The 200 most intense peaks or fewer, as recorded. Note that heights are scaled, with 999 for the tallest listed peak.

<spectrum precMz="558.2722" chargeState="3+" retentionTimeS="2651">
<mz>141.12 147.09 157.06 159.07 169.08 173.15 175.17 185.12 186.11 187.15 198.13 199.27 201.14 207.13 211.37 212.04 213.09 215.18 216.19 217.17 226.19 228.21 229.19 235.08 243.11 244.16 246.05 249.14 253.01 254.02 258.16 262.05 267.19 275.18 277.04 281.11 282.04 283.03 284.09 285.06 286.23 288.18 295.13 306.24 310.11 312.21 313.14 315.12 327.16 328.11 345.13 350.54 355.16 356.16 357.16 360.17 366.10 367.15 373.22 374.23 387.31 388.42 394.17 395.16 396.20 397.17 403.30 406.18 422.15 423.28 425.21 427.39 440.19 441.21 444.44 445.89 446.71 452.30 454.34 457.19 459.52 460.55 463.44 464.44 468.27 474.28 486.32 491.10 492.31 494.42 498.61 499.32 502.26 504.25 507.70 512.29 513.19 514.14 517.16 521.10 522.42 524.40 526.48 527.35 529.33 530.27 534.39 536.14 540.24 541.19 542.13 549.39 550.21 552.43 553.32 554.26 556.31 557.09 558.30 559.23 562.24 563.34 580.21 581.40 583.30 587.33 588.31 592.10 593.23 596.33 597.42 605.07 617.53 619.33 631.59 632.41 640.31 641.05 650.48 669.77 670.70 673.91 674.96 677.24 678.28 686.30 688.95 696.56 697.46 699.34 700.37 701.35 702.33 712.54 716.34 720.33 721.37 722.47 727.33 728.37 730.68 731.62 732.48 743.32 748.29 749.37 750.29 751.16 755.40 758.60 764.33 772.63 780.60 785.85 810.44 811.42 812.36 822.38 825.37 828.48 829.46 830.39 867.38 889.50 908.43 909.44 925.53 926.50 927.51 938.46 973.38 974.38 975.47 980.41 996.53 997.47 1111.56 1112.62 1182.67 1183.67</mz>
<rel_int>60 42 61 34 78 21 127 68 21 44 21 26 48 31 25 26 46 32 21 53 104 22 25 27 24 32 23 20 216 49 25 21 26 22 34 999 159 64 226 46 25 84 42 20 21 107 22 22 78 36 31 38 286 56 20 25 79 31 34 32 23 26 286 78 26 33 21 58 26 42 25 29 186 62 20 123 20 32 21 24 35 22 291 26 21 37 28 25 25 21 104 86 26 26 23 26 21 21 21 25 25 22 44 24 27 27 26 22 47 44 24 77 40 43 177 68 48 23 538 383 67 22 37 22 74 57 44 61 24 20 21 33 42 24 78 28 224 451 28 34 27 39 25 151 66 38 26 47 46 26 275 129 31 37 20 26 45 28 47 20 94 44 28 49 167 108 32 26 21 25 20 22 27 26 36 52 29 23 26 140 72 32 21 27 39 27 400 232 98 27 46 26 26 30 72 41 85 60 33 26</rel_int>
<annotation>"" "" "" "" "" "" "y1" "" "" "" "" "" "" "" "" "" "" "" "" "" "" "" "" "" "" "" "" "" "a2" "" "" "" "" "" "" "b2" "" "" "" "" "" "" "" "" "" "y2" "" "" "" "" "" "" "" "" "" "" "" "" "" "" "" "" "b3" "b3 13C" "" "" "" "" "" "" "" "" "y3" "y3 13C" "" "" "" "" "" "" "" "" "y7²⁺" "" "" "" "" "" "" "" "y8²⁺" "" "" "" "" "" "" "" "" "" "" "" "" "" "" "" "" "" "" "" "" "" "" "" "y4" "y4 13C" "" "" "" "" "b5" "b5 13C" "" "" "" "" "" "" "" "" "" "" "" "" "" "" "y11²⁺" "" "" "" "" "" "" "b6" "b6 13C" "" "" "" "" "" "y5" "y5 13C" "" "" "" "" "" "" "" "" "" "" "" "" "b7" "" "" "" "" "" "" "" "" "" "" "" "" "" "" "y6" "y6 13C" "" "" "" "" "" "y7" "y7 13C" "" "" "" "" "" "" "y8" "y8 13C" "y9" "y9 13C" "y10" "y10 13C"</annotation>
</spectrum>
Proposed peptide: C[Pyro-carbamidomethyl]HIPADAPQFIQHR (prob. 75%)

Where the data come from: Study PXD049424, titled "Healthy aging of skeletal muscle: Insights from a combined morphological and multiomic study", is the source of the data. The sample material stems from Homo sapiens. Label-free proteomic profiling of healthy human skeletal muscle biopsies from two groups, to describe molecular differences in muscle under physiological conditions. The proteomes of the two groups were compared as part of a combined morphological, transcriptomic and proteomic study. Digestion was done with trypsin. Setup: Orbitrap Fusion Lumos, HCD. Expect fragment mass errors of up to 0.5 m/z.